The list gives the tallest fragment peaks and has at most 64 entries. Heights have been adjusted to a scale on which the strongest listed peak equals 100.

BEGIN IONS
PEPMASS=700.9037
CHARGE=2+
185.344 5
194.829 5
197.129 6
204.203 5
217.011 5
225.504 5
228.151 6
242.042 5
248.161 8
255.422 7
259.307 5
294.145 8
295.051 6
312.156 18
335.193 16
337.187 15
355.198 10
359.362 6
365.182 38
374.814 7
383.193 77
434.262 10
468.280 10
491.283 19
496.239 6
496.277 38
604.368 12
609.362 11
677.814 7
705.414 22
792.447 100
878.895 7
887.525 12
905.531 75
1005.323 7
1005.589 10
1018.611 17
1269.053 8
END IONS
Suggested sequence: (pyro)-QLSALLSTLGVSTK
Match confidence: 0.99
PTMs: cyclisation to pyroglutamate on the N-terminus; Monoisotopic mass: 1399.7922 Da; Explained intensity: 80%; Bond coverage: 10 of 13; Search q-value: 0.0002; Measured neutral mass: 1399.793 Da; Order taken from the database: Q1-S3, T13-K14
Fragment matches:
* 197.129 = a2
* 248.161 = y2
* 294.145 = b3-H2O
* 312.156 = b3
* 335.193 = y3
* 355.198 = a4
* 365.182 = b4-H2O
* 383.193 = b4
* 434.262 = y4
* 468.280 = a5
* 491.283 = y5
* 496.277 = b5
* 604.368 = y6
* 609.362 = b6
* 705.414 = y7
* 792.447 = y8
* 887.525 = y9-H2O
* 905.531 = y9
* 1018.611 = y10

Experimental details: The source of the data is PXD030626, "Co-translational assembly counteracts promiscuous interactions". This one is from Saccharomyces cerevisiae. Recorded for this sample: material: affinity pull-down eluate. The proteins were cleaved with trypsin. Instrument of acquisition: Orbitrap Fusion Lumos. Fragment m/z values are singly charged equivalents where a charge could be assigned, and as recorded otherwise.